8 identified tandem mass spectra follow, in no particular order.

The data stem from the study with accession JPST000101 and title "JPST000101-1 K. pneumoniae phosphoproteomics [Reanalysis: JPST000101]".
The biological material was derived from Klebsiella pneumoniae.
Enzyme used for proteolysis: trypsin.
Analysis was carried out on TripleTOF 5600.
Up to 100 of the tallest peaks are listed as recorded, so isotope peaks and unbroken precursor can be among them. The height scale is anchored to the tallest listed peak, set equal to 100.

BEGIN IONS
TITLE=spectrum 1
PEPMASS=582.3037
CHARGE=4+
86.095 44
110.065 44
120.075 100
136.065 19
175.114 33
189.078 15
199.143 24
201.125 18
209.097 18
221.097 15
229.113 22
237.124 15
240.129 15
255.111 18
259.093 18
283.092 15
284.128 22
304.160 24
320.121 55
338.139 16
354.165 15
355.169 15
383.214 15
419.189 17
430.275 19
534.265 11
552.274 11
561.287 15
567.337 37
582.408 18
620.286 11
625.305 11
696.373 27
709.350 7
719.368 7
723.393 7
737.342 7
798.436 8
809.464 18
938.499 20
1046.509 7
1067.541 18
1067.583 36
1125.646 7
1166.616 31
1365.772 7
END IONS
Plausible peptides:
1. DGFVIAGGGGMVVVEELEHALAR, good
Modified residues: none
Precursor neutral mass: 2325.186 Da
Residues the ladder does not order: D1-F3, I5-V13, A20-R23
Labelled peaks: 86.095 imm. L/I, 320.121 b3, 419.189 b4, 430.275 y4, 567.337 y5, 696.373 y6, 809.464 y7, 938.499 y8, 1067.541 y9, 1166.616 y10

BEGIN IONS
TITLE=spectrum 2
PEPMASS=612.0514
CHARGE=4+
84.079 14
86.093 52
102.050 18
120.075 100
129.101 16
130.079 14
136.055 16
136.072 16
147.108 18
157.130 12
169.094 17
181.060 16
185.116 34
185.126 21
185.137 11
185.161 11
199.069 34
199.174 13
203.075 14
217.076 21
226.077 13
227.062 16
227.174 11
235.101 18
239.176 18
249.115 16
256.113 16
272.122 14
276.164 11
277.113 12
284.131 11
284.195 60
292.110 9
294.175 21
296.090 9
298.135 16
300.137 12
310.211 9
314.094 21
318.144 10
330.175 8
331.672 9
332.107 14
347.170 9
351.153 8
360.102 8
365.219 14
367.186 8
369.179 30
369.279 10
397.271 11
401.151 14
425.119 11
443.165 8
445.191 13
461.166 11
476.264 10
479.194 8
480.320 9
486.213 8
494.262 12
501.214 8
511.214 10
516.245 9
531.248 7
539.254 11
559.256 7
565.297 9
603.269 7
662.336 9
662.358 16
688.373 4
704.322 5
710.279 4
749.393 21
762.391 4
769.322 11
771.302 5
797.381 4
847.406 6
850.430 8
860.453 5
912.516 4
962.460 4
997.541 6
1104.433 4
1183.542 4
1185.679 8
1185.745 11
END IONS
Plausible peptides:
1. IAVLITDDFEDSEFTSPAEAFK, good
Modified residues: none
Precursor neutral mass: 2444.176 Da
Residues the ladder does not order: I1-A2, L4-F14, A20-K22
Labelled peaks: 129.101 y1-H2O, 185.126 b2, 284.195 b3, 365.219 y3, 494.262 y4, 565.297 y5, 662.358 y6, 749.393 y7, 850.430 y8

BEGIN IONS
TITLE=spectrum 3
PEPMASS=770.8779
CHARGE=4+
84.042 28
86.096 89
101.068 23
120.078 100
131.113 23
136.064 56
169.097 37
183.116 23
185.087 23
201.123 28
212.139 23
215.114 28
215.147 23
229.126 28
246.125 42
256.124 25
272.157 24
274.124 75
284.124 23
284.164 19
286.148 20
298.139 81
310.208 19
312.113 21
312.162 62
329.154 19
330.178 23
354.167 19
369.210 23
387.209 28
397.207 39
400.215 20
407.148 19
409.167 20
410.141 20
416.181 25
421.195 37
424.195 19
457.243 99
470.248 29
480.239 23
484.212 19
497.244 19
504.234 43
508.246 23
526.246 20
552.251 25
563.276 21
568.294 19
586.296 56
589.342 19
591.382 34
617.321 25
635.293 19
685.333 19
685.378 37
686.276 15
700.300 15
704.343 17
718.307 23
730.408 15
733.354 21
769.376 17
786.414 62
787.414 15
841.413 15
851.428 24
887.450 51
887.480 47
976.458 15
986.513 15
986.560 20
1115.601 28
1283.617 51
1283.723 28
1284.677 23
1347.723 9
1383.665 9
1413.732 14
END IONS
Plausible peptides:
1. IC[+57.0215]LFTLSDDGFLSAQEPAEVTTVEGAGPR, good
Modified residues: carbamidomethylation on C2
Precursor neutral mass: 3079.482 Da
Residues the ladder does not order: I1-C2, F4-E19, T22-V23, G25-R29
Labelled peaks: 86.096 imm. L/I, 120.078 imm. F, 229.126 y5^2, 246.125 a2, 274.124 b2, 298.139 int(EPA), 312.162 y3-NH3, 387.209 b3, 397.207 int(PAEV), 400.215 int(LSAQ), 457.243 y5, 568.294 y6-H2O, 586.296 y6, 617.321 b5-H2O, 730.408 b6-H2O, 786.414 y8, 787.414 y8 13C, 841.413 y17-NH3^2, 887.450 y9, 986.513 y10

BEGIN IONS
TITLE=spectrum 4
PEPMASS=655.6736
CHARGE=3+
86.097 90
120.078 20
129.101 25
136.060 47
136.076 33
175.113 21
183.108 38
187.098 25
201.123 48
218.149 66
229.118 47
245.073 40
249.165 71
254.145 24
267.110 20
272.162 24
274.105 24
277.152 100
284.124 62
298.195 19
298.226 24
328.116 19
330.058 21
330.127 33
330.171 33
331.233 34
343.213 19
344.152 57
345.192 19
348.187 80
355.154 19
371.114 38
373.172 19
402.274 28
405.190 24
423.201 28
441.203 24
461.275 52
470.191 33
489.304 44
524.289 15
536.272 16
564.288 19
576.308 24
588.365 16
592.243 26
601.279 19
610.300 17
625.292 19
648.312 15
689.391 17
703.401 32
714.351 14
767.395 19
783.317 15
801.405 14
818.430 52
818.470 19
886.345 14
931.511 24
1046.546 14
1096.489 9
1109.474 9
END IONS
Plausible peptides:
1. IYALLDETDIDDVSALAK, firm
Modified residues: none
Precursor neutral mass: 1963.999 Da
Residues the ladder does not order: I1-Y2, L5-D6, I10-D11, A17-K18
Labelled peaks: 86.097 imm. L/I, 129.101 y1-H2O, 136.076 imm. Y, 201.123 y2-NH3, 218.149 y2, 272.162 int(SAL), 277.152 b2, 330.127 int(DDV), 331.233 y3, 348.187 b3, 373.172 int(DVSA), 402.274 y4, 461.275 b4, 489.304 y5, 588.365 y6, 689.391 b6, 703.401 y7, 801.405 y8-NH3, 818.430 b7, 931.511 y9, 1046.546 y10

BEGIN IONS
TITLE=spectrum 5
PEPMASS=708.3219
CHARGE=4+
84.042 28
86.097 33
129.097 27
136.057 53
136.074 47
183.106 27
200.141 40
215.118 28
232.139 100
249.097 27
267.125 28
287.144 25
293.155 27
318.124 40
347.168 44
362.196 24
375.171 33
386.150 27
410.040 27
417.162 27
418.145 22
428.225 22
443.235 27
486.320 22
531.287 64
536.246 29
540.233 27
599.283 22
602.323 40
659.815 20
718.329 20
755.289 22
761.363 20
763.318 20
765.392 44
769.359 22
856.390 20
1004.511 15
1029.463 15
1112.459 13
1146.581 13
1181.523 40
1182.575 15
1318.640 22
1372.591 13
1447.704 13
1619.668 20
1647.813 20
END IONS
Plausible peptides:
1. NLM[+15.9949]TVGEM[+15.9949]SSTSLEHC[+57.0215]QQYAALDGR, good
Modified residues: oxidation on M3, oxidation on M8 and carbamidomethylation on C16
Precursor neutral mass: 2829.258 Da
Residues the ladder does not order: N1-M3, T4-E7, M8-H15, C16-Q18, A21-L22, G24-R25
Labelled peaks: 86.097 imm. L/I, 136.074 imm. Y, 200.141 a2, 215.118 y2-NH3, 232.139 y2, 293.155 y6-NH3^2, 347.168 y3, 375.171 b3, 531.287 y5, 602.323 y6, 761.363 b7, 765.392 y7, 1181.523 y10

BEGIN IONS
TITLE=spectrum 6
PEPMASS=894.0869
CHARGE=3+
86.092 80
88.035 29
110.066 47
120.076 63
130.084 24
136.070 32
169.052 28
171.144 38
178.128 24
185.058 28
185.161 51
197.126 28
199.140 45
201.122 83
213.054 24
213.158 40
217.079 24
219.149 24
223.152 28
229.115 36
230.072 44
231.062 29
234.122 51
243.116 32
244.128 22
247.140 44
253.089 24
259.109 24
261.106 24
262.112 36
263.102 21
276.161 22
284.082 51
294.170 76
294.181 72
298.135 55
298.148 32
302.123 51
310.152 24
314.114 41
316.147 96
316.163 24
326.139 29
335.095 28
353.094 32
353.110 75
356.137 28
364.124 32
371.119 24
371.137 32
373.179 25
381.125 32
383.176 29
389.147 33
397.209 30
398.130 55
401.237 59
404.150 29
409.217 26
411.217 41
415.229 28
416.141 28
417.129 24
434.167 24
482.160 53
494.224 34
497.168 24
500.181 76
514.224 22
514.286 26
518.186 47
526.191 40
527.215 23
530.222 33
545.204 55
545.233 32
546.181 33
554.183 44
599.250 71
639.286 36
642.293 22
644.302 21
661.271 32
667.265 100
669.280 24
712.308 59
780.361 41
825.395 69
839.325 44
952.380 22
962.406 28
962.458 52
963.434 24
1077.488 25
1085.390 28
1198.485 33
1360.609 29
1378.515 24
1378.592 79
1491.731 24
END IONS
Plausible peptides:
1. EGDNFVVLSDILGDEDHLGDMDFK, good
Modified residues: none
Precursor neutral mass: 2679.239 Da
Residues the ladder does not order: E1-N4, F5-L12, D14-E15, G19-M21, F23-K24
Labelled peaks: 262.112 y4-NH3^2, 294.181 y2, 398.130 b4-H2O, 409.217 y3, 416.141 b4, 545.204 b5-H2O, 546.181 b5-NH3, 661.271 y11^2, 712.308 y6, 825.395 y7, 962.458 y8, 1077.488 y9, 1378.592 y12

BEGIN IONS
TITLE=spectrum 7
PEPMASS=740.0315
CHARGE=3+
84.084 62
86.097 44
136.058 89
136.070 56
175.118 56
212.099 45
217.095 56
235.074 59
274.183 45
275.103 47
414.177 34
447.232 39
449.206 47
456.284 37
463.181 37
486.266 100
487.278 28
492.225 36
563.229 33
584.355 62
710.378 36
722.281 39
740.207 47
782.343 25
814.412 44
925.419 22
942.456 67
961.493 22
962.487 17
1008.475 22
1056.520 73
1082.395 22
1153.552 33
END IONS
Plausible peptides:
1. YQSM[+15.9949]LVVIDPNQDDQPALR, good
Modified residues: oxidation on M4
Precursor neutral mass: 2217.073 Da
Residues the ladder does not order: Y1-D9, P16-L18
Labelled peaks: 86.097 imm. L/I, 175.118 y1, 275.103 b2-NH3, 456.284 y4, 584.355 y5, 814.412 y7, 925.419 y8-NH3, 942.456 y8, 1056.520 y9, 1153.552 y10

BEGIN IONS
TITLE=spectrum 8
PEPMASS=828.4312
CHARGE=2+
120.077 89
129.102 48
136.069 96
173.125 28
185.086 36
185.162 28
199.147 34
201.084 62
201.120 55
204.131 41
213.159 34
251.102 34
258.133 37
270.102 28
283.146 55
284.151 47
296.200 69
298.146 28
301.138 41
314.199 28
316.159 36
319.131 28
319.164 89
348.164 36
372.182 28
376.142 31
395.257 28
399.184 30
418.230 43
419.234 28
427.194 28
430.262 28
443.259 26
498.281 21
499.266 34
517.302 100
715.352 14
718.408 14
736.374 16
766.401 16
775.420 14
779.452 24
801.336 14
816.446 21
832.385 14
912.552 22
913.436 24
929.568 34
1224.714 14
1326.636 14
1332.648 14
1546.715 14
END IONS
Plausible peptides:
1. AEFYSEVLTVVVDGK, good
Modified residues: none
Precursor neutral mass: 1654.848 Da
Residues the ladder does not order: A1-E2, F3-E6, V7-V10, G14-K15
Labelled peaks: 129.102 y1-H2O, 201.084 b2, 204.131 y2, 319.164 y3, 418.230 y4, 517.302 y5, 912.552 y9-NH3, 929.568 y9